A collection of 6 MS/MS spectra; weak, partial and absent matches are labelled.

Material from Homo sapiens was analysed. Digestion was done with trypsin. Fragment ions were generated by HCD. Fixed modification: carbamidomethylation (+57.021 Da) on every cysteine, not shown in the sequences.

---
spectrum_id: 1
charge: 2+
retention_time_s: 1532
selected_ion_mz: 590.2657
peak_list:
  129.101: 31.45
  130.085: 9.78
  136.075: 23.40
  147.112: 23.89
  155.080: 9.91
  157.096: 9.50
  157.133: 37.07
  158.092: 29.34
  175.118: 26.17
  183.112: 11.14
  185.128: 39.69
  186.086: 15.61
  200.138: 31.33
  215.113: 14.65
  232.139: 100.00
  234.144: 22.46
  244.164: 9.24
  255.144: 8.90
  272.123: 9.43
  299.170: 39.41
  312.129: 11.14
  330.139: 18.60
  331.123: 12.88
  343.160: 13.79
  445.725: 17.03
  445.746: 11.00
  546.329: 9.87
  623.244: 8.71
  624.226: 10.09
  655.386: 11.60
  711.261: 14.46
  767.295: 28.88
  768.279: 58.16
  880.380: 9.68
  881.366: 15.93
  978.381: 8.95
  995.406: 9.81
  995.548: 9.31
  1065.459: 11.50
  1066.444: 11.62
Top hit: IANLGSCN(+0.98)DSK - 90%
Mass error: -5.8 ppm
Bond coverage: 8 of 10
Precursor neutral mass: 1178.517 Da
Ions assigned:
768.279	y7
185.128	b2
299.170	b3
157.133	a2
129.101	y1-H2O
147.112	y1
234.144	y2
881.366	y8
711.261	y6
1066.444	y10
624.226	y5
995.406	y9
130.085	y1-NH3
978.381	y9-NH3

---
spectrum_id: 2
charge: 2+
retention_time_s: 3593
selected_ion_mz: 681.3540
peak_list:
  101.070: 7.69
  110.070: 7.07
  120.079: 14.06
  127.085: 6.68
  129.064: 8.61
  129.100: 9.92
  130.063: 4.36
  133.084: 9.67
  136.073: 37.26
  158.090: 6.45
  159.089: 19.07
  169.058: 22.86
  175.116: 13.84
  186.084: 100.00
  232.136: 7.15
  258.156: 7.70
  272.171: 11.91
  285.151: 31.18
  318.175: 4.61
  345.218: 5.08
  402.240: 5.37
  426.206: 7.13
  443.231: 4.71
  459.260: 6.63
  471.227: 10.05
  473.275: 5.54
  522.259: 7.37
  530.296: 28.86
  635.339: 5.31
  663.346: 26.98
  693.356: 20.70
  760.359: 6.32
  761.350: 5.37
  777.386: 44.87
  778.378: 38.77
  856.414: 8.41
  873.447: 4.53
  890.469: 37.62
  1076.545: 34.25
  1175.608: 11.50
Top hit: GQVWINGFNLGR as its M+1 isotope - 90%
Bond coverage: 9 of 11
Precursor neutral mass: 1360.693 Da (M+1 peak)
Ions assigned:
186.084	b2
777.386	y7
890.469	y8
1076.545	y9
285.151	b3
663.346	y6
169.058	b2-NH3
159.089	imm W
120.079	imm F
175.116	y1
1175.608	y10
471.227	b4
101.070	imm Q
232.136	y2
459.260	y4
158.090	a2
760.359	y7-NH3
345.218	y3
443.231	a4
873.447	y8-NH3

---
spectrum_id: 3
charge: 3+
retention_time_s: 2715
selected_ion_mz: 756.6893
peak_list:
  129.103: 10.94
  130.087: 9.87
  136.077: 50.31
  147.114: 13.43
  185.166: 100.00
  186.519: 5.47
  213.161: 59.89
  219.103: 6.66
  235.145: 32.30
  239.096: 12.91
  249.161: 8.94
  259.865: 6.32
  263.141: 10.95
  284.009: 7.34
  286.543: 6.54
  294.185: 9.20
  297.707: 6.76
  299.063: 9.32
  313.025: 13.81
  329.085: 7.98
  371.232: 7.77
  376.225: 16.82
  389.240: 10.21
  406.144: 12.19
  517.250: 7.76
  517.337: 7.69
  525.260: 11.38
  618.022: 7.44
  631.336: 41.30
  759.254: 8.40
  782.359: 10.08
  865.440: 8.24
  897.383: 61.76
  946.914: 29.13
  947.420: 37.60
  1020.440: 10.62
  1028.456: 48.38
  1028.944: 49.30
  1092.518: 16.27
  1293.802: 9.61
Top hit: VLYVDDNNEN(+0.98)GCELDKEIK - 55%; VLYVDDNN(+0.98)ENGCELDKEIK - 20%; VLYVDDN(+0.98)NENGCELDKEIK - 15%
Too few site-determining ions to place the modification firmly.
Precursor neutral mass: 2267.046 Da
Ions assigned (top candidate):
185.166	a2
897.383	y15 2+
213.161	b2
136.077	imm Y
1028.456	y17 2+
947.420	y16 2+ 13C
235.145	internal-YV-CO
946.914	y16 2+
376.225	b3
147.114	y1
263.141	internal-YV
129.103	y1-H2O
389.240	y3
782.359	y13 2+
130.087	y1-NH3
371.232	y3-H2O
517.337	y4

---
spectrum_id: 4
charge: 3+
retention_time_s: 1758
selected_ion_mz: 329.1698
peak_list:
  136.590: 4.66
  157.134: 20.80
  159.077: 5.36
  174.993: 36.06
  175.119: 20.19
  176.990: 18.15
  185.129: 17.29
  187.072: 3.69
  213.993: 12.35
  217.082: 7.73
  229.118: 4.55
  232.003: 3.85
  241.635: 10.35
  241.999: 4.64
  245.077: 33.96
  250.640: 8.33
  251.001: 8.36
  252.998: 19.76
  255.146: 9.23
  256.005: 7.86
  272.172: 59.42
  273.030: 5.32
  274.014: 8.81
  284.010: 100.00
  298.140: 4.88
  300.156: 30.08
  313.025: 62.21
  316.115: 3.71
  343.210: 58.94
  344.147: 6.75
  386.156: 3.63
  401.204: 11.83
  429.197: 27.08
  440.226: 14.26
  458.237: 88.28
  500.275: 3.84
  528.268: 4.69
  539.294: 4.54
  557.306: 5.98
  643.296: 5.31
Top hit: ALDEVDAPR - 99%
Mass error: -0.1 ppm
Bond coverage: 7 of 8
Precursor neutral mass: 984.488 Da
Ions assigned:
458.237	y4
272.172	y2
343.210	y3
245.077	internal-DE
300.156	b3
429.197	b4
157.134	a2
175.119	y1
185.129	b2
440.226	y4-H2O
401.204	a4
255.146	y2-NH3
217.082	internal-DE-CO
344.147	internal-DEV
557.306	y5
159.077	internal-DA-CO
643.296	b6
528.268	b5
136.590	y2 2+
229.118	internal-LD
539.294	y5-H2O
500.275	a5
187.072	internal-DA

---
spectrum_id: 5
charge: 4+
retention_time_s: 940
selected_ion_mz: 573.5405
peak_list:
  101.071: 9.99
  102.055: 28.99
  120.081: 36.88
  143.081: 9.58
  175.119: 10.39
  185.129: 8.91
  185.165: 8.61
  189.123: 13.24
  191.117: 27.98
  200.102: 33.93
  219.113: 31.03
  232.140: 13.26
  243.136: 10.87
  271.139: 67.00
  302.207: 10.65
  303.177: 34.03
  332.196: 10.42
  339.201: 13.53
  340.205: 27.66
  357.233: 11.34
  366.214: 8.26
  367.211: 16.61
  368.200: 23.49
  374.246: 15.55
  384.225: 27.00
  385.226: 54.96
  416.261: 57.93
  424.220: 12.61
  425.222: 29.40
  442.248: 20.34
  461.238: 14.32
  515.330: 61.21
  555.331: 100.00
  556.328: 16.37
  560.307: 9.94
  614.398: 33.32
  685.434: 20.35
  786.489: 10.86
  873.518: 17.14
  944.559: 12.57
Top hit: AFLEVNEEGSEAAASTAVVIAGR - 99%
Mass error: -4.9 ppm
Bond coverage: 14 of 22
Precursor neutral mass: 2290.133 Da
Ions assigned:
515.330	y5
416.261	y4
120.081	imm F
303.177	y3
614.398	y6
219.113	b2
102.055	imm E
191.117	a2
685.434	y7
873.518	y9
461.238	b4
232.140	y2
944.559	y10
243.136	internal-LE
786.489	y8
332.196	b3
175.119	y1
560.307	b5
143.081	internal-AA
185.129	internal-IA

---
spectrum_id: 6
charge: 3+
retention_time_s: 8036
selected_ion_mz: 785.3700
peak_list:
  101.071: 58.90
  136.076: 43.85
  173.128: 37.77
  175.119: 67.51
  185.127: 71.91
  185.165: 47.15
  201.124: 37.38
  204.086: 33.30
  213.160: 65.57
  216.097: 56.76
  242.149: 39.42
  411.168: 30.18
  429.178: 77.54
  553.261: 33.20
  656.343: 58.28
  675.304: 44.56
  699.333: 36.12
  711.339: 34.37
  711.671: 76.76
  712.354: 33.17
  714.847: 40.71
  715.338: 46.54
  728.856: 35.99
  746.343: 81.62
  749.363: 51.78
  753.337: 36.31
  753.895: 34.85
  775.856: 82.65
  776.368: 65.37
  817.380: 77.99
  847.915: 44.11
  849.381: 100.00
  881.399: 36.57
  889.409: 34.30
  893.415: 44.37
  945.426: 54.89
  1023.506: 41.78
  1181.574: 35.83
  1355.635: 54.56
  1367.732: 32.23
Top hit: VLSQPMPPTAGEAEQAADQQER as its M+1 isotope - 50%; VLSQ(+0.98)PMPPTAGEAEQAADQQER - 40%
Either deamidation, or the instrument picked a heavier isotope.
Precursor neutral mass: 2353.088 Da (M+1 peak)
Ions assigned (top candidate):
849.381	y16 2+
746.343	y6
817.380	y7
175.119	y1
213.160	b2
101.071	imm Q
656.343	b6
185.165	a2
675.304	y5
553.261	internal-PPTAGE